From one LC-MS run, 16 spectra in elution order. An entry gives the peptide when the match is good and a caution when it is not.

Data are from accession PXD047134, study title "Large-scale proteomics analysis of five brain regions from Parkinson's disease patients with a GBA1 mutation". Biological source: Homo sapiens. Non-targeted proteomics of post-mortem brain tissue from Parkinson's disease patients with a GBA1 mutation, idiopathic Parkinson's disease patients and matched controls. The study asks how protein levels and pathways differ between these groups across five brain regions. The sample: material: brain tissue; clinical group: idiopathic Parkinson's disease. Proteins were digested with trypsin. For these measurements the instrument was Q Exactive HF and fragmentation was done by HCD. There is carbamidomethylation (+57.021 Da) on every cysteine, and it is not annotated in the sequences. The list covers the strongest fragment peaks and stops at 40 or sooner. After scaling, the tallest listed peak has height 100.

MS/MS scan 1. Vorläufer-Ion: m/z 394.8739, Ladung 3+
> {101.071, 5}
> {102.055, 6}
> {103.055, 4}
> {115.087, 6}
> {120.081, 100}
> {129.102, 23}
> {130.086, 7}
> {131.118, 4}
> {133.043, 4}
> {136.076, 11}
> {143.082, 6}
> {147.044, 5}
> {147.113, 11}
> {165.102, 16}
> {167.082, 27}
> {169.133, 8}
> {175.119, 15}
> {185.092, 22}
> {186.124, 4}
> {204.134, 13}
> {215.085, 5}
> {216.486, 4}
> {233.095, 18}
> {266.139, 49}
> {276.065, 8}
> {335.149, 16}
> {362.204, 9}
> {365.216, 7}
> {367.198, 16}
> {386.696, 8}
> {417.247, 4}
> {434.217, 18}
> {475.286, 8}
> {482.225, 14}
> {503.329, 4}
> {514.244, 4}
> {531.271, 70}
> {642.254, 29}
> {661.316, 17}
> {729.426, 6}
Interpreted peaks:
101.071: immonium Q
115.087: a2
129.102: y1-H2O
130.086: y1-NH3
143.082: b2
147.113: y1
186.124: a3
Matches:
* AAAAAAAAQMHAK	about even, 55%

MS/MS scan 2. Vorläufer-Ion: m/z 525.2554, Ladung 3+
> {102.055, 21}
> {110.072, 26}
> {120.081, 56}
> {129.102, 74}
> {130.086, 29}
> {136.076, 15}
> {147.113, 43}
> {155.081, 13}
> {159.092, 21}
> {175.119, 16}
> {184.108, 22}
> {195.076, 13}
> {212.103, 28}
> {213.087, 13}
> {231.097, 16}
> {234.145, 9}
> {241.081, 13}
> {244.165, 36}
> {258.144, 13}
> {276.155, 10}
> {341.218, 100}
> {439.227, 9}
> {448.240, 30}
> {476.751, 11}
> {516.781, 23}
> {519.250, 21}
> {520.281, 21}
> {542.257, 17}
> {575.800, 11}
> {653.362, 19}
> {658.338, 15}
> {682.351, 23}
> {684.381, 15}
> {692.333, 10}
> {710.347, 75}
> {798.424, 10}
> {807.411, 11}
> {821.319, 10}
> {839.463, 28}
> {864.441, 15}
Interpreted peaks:
102.055: a1
110.072: immonium H
120.081: immonium F
129.102: y1-H2O
130.086: y1-NH3
147.113: y1
231.097: a2
241.081: b2-H2O
258.144: y2-H2O
276.155: y2
439.227: y10+++
519.250: precursor-H2O+++
520.281: y8++
575.800: y9-H2O++
658.338: y10++
Matches:
* EEFEHQQKELEK	highly likely, 90%
Calculated mass: 1572.7420 Da; Precursor mass error: +1.5 ppm; Matched intensity: 39%; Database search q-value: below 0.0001; Organism: Homo sapiens

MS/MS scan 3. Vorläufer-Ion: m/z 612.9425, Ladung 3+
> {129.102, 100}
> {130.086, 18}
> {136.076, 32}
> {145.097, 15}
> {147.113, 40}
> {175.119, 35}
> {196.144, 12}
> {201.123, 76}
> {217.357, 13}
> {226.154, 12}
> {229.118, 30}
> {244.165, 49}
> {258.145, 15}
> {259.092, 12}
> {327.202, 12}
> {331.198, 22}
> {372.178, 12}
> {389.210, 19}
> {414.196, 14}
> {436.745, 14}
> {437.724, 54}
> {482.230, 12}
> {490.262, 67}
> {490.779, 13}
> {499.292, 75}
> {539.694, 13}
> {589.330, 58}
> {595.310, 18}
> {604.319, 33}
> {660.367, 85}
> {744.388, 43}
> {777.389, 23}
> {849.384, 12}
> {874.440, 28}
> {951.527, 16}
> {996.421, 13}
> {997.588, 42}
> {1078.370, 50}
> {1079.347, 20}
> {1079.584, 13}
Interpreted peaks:
145.097: a2
175.119: y1
389.210: y3
490.262: y4
539.694: b10++
589.330: y5
660.367: y6
1078.370: b10
Matches:
* TAKDSDDDDDVAVTVDR	highly likely, 90%
Calculated mass: 1835.8021 Da; Precursor mass error: +1.9 ppm; Matched intensity: 28%; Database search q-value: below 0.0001; Organism: Homo sapiens

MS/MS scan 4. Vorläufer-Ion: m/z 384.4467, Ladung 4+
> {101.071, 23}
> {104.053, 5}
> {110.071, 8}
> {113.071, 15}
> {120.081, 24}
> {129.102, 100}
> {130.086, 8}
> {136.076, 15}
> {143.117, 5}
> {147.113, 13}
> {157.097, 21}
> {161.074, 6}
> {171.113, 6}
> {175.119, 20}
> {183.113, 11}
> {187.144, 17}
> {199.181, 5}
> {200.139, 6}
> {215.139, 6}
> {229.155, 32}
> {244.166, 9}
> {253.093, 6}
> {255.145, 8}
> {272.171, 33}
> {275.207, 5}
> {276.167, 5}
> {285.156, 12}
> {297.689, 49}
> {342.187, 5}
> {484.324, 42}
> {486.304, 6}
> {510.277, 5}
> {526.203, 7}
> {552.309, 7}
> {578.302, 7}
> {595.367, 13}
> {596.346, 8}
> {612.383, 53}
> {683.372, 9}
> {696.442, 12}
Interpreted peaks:
101.071: immonium Q
110.071: immonium H
129.102: y1-H2O
130.086: y1-NH3
136.076: immonium Y
147.113: y1
275.207: y2
342.187: y6++
526.203: b4
596.346: y5
683.372: y6
Matches:
* SWHDVQVSSAYKK	highly likely, 90%
Calculated mass: 1533.7576 Da; Precursor mass error: +0.1 ppm; Matched intensity: 31%; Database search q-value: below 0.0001

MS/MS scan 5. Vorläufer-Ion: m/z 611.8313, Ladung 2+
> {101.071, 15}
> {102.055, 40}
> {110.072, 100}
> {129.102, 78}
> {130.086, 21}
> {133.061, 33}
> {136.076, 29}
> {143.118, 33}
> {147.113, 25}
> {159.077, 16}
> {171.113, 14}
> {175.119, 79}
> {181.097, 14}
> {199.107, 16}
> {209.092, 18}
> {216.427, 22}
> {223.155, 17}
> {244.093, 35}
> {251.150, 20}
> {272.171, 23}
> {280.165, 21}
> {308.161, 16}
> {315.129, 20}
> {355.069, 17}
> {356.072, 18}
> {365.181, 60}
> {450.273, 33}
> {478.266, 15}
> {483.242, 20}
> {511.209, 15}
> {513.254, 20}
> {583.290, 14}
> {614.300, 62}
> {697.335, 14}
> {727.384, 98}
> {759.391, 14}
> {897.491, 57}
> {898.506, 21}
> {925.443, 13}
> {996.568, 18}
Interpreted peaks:
102.055: a1
110.072: immonium H
143.118: internal GI-CO
171.113: internal GI
175.119: y1
199.107: a2
209.092: b2-H2O
308.161: b3-H2O
365.181: b4-H2O
478.266: b5-H2O
513.254: y4
614.300: y5
727.384: y6
897.491: y8
996.568: y9
Matches:
* EPVGILTSNHR	almost certain, 99%
Calculated mass: 1221.6466 Da; Precursor mass error: +1.2 ppm; Matched intensity: 53%; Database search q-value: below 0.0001; Organism: Homo sapiens

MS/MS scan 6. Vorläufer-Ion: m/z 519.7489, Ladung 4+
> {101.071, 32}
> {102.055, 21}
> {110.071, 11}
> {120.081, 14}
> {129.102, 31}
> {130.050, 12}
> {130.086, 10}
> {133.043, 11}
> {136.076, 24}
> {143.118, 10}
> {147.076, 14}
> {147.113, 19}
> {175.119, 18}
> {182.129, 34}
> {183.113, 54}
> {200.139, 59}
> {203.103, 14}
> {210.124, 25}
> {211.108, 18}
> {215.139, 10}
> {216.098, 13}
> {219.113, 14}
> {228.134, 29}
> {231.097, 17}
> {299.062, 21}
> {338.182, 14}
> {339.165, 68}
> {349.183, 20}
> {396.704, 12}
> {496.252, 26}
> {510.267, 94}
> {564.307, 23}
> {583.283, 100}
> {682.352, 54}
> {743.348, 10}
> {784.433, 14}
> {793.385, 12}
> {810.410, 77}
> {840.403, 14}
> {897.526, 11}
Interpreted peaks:
101.071: immonium Q
102.055: immonium E
110.071: immonium H
129.102: y1-H2O
130.086: y1-NH3
147.113: y1
216.098: b2
564.307: y10++
784.433: y7
897.526: y8
Matches:
* SQSESSDEVTELDLSHGKK	highly likely, 90%
Calculated mass: 2074.9655 Da; Precursor mass error: +0.5 ppm; Matched intensity: 17%; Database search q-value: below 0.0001; Organism: Homo sapiens
Another precursor seems to contribute: QVQVSFSSR, 2+, precursor 519.27. Ions: y1 175.119, b2 228.134, y3 349.183, y4 496.252, y5 583.283, y6 682.352, y7 810.410

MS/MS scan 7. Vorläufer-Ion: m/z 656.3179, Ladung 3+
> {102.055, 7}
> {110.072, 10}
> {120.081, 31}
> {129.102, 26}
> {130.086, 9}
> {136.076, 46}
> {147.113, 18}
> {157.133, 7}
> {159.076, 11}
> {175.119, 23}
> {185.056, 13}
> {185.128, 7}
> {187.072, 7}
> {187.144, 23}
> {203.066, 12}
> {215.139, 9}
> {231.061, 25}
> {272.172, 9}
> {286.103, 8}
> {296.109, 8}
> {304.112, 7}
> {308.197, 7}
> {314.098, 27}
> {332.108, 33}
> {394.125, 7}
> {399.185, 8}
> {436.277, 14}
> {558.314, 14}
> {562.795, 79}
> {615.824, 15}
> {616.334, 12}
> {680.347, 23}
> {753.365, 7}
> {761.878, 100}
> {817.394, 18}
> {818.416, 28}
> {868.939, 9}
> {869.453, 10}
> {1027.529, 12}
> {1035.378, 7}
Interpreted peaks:
102.055: immonium E
136.076: immonium Y
157.133: internal AI-CO
175.119: y1
185.128: internal AI
187.144: internal TI-CO
203.066: a2
215.139: internal TI
231.061: b2
304.112: a3
314.098: b3-H2O
332.108: b3
436.277: y7++
558.314: y9++
615.824: y10++
680.347: y11++
753.365: y12-NH3++
761.878: y12++
818.416: y13++
868.939: y14++
Matches:
* DDTIYEDEDVKEAIRR	almost certain, 99%
Calculated mass: 1965.9280 Da; Precursor mass error: +2.0 ppm; Matched intensity: 59%; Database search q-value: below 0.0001; Organism: Homo sapiens

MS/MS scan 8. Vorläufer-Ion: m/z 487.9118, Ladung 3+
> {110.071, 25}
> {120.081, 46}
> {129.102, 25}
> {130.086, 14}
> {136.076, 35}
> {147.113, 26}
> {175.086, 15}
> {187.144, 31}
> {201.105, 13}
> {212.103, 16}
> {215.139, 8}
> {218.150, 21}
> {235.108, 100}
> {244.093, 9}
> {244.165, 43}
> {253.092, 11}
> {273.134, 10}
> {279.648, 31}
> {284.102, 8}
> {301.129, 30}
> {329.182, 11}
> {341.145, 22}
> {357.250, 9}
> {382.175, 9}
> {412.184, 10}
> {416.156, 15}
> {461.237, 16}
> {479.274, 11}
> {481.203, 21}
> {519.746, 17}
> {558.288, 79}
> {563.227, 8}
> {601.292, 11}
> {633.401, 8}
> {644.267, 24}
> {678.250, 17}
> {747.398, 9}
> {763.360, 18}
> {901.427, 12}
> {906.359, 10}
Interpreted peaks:
129.102: y1-H2O
130.086: y1-NH3
147.113: y1
901.427: y10-NH3
Matches:
* AAQLCGAGMAAVVDK	about even, 60%
Another precursor seems to contribute: DFYHDLDPNEAK, 3+, precursor 488.55. Ions: y2 218.150, y4 461.237, y5 558.288, b4 563.227, b5 678.250, b7 906.359

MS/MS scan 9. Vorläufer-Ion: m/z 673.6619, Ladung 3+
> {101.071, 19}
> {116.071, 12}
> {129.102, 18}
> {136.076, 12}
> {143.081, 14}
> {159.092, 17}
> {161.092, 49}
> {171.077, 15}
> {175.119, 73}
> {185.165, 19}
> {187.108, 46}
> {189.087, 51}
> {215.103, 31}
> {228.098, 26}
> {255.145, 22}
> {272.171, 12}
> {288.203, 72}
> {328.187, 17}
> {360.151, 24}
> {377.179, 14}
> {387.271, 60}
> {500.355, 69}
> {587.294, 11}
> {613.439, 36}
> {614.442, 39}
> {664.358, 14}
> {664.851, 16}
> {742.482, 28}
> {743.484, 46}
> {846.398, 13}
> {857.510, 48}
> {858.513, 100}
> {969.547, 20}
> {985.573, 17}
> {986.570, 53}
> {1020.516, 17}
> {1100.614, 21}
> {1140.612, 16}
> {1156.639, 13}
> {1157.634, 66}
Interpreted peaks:
101.071: immonium Q
175.119: y1
187.108: a2
215.103: b2
328.187: b3
846.398: y14++
1020.516: y8
Matches:
* DVIVQDDDVDCTLVEKR	highly likely, 90%
Calculated mass: 2017.9626 Da; Precursor mass error: +0.6 ppm; Matched intensity: 17%; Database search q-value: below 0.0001; Organism: Homo sapiens
Another precursor seems to contribute: TSGNQDEILVIR, 2+, precursor 672.86. Ions: b2 189.087, y2 288.203, b4 360.151, y3 387.271, y4 500.355, y5 613.439, y6 742.482, y7 857.510, y8 985.573, y10 1156.639

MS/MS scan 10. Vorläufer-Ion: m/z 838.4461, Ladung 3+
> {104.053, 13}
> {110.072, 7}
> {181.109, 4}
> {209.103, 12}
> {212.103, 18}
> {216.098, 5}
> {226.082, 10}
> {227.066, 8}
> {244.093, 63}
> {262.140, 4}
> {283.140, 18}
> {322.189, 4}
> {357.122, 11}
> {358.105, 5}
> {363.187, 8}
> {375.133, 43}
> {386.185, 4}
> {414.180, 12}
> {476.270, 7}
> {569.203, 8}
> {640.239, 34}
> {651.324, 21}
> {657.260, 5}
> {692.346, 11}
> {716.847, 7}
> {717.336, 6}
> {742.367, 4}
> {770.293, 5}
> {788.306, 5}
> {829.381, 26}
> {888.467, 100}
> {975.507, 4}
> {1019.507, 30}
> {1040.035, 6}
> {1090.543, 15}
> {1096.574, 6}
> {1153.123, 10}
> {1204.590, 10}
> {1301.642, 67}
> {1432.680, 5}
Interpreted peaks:
110.072: immonium H
181.109: a2
209.103: b2
322.189: b3
975.507: y18++
1040.035: y19++
1096.574: y20++
1153.123: y21++
Matches:
* HALLEADVAAHQDRIDGITIQAR	about even, 60%
Another precursor seems to contribute: QDMPNAMPVSELTDK, 2+, precursor 838.39. Ions: b2 244.093, y2 262.140, y3 363.187, b3 375.133, y4 476.270, y6 692.346, b7 788.306, y8 888.467, y9 1019.507, y10 1090.543, y11 1204.590, y12 1301.642, y13 1432.680

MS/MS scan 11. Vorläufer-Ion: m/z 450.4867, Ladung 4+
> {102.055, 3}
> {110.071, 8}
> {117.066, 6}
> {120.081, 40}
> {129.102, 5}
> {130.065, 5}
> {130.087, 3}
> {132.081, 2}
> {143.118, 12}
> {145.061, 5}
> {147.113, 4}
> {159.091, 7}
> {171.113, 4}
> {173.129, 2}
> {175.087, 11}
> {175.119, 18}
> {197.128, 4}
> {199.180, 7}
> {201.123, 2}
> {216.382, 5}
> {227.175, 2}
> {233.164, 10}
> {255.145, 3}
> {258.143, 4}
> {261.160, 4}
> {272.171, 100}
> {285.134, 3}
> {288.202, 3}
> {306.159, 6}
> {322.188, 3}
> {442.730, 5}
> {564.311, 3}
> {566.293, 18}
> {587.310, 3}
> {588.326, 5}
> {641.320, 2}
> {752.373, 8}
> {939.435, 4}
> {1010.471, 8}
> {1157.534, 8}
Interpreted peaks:
110.071: immonium H
117.066: a2
120.081: immonium F
143.118: internal GI-CO
145.061: b2
159.091: immonium W
171.113: internal GI
173.129: internal SL-CO
175.119: y1
199.180: internal II-CO
201.123: internal SL
227.175: internal II
233.164: internal IF-CO
255.145: y2-NH3
258.143: b3
261.160: internal IF
272.171: y2
442.730: y7-NH3++
587.310: y5
641.320: y11++
Matches:
* SGIIFAGHDKWSLDPR	highly likely, 90%
Calculated mass: 1797.9162 Da; Precursor mass error: +0.8 ppm; Matched intensity: 69%; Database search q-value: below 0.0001; Organism: Homo sapiens

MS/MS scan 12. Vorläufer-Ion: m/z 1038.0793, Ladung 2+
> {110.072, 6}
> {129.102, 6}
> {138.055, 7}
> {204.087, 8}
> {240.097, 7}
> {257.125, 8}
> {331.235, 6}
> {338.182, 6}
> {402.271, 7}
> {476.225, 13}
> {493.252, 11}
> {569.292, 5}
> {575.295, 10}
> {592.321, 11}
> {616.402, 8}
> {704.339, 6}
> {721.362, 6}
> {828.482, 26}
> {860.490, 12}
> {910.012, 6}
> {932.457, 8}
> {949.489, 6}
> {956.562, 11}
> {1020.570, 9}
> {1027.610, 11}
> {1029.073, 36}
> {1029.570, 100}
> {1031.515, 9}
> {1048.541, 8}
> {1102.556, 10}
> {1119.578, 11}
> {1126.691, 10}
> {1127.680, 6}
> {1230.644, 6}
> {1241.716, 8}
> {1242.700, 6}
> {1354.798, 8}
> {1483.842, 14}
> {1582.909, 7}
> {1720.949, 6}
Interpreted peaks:
110.072: immonium H
129.102: y1-H2O
240.097: b2-NH3
257.125: b2
331.235: y3
338.182: b3-H2O
402.271: y4
476.225: b4-NH3
493.252: b4
569.292: internal PDLTAA
575.295: b5-NH3
592.321: b5
616.402: y6
704.339: b6-NH3
721.362: b6
828.482: y8
860.490: y16++
910.012: y17++
932.457: b8-NH3
949.489: b8
1027.610: y10
1029.073: precursor-H2O++
1029.570: precursor-NH3++
1031.515: b9-NH3
1048.541: b9
1102.556: b10-NH3
1119.578: b10
1126.691: y11
1230.644: b11-NH3
1241.716: y12
1354.798: y13
1483.842: y14
1582.909: y15
Matches:
* QQVHVELDVAKPDLTAALK	almost certain, 99%
Calculated mass: 2074.1423 Da; Precursor mass error: +0.9 ppm; Matched intensity: 89%; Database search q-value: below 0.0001; Organism: Homo sapiens

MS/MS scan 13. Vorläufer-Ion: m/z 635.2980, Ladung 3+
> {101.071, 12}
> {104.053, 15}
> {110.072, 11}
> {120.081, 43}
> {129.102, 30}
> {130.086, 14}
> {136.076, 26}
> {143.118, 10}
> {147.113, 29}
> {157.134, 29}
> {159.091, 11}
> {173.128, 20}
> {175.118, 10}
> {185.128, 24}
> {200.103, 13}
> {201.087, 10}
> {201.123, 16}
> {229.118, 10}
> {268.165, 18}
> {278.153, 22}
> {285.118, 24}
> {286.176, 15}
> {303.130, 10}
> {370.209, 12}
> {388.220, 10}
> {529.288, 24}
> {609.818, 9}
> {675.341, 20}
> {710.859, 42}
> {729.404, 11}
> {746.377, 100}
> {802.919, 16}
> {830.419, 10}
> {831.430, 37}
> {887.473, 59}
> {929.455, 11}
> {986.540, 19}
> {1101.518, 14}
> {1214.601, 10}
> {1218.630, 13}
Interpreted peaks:
101.071: immonium Q
104.053: immonium M
129.102: y1-H2O
130.086: y1-NH3
136.076: immonium Y
147.113: y1
157.134: a2
185.128: b2
Matches:
* ALDSDMQTLVYENYNK	about even, 60%

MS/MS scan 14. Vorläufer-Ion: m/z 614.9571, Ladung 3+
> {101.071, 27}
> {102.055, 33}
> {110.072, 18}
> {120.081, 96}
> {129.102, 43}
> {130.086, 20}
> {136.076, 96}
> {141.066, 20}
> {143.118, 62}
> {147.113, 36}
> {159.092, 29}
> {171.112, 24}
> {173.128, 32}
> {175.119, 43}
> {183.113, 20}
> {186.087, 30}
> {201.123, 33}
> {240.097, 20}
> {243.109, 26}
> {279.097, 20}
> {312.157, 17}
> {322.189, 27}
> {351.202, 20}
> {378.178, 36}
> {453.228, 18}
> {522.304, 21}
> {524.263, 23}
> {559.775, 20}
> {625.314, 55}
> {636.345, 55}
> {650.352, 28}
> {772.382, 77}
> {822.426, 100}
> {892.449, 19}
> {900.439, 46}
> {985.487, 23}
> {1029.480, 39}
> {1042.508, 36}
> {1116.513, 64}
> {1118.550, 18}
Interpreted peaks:
101.071: immonium Q
102.055: immonium E
120.081: immonium F
129.102: y1-H2O
130.086: y1-NH3
136.076: immonium Y
143.118: a2
147.113: y1
171.112: b2
351.202: y3
559.775: y10++
650.352: y6
892.449: y8
1118.550: y10
Matches:
* GLYDFEPENQGELGFK	highly likely, 90%
Calculated mass: 1841.8472 Da; Precursor mass error: +1.2 ppm; Matched intensity: 37%; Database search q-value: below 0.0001; Organism: Homo sapiens

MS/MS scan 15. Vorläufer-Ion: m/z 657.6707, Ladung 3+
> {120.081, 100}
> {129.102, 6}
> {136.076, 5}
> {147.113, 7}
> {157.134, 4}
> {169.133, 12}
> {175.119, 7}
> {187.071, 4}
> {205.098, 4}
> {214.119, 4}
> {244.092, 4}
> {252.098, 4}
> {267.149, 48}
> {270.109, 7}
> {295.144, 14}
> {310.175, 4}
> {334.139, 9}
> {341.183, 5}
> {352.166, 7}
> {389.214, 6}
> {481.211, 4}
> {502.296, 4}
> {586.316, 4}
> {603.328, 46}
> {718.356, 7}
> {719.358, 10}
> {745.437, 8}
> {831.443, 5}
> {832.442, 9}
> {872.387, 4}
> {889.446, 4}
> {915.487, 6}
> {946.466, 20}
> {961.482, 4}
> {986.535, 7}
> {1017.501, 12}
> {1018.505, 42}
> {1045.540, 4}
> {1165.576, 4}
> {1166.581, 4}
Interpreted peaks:
129.102: y1-H2O
147.113: y1
389.214: y3
502.296: y4
872.387: b7
915.487: y8
986.535: y9
Matches:
* QQNWDSLIAGDQLINQK	highly likely, 90%
Calculated mass: 1969.9858 Da; Precursor mass error: +2.3 ppm; Matched intensity: 9%; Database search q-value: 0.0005; Organism: Homo sapiens
Another precursor seems to contribute: FFGEIDPSLMR, 2+, precursor 656.32. Ions: y1 175.119, b2 295.144, b3 352.166, b4 481.211, y5 603.328, y6 718.356, y7 831.443, y9 1017.501

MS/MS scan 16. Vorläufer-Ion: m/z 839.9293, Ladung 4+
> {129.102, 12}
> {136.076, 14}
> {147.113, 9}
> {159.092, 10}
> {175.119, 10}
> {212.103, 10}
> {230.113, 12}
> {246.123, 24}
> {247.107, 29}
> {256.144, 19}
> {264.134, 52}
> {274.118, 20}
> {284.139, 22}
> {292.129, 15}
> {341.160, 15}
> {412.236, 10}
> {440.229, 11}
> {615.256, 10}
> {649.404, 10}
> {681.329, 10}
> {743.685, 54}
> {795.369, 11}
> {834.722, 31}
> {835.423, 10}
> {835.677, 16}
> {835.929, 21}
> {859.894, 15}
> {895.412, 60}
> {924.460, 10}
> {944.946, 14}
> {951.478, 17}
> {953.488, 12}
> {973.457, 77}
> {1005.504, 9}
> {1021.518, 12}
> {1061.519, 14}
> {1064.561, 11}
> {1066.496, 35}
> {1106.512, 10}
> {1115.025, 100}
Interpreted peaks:
129.102: y1-H2O
147.113: y1
212.103: b2-H2O
230.113: b2
835.423: precursor-H2O++++
835.677: precursor-NH3++++
835.929: precursor-NH3++++ M+1
951.478: y9
1005.504: y29+++
1021.518: y19++
1064.561: y10
Matches:
* QTIGNSCGTIGLIHAVANNQDKLGFEDGSVLK	about even, 60%